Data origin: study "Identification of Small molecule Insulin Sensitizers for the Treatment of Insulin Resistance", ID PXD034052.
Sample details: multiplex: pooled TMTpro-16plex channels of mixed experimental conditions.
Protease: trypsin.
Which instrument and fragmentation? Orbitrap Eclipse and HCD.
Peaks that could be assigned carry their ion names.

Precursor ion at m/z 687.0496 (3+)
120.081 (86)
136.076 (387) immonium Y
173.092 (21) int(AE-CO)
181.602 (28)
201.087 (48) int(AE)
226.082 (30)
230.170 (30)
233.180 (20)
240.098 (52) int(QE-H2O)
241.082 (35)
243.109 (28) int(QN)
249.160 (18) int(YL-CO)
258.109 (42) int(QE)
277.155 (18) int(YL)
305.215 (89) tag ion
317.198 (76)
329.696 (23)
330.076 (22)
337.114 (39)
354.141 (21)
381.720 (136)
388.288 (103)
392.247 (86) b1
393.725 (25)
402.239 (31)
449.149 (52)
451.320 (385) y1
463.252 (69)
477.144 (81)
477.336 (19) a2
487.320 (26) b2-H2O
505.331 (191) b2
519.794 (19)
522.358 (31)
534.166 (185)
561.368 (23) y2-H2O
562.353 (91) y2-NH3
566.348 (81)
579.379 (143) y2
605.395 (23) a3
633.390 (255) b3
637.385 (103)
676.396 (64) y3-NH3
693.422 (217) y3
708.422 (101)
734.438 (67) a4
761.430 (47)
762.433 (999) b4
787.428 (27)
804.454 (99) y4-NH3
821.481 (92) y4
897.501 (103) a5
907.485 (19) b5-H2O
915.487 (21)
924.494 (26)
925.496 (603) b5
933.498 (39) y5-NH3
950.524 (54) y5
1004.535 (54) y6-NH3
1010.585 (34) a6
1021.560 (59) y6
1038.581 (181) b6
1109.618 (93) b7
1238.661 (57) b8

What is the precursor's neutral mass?
M = (m/z − 1.00728) × 3 = 2058.127 Da.

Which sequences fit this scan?
[TMTpro]-SLQEYLAEQNQK[TMTpro]
Confidence in the match: firm, 99%
Also possible: none

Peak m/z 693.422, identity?
Peak m/z 693.422 -> y3: the last 3 residues (NQK), charge 1+.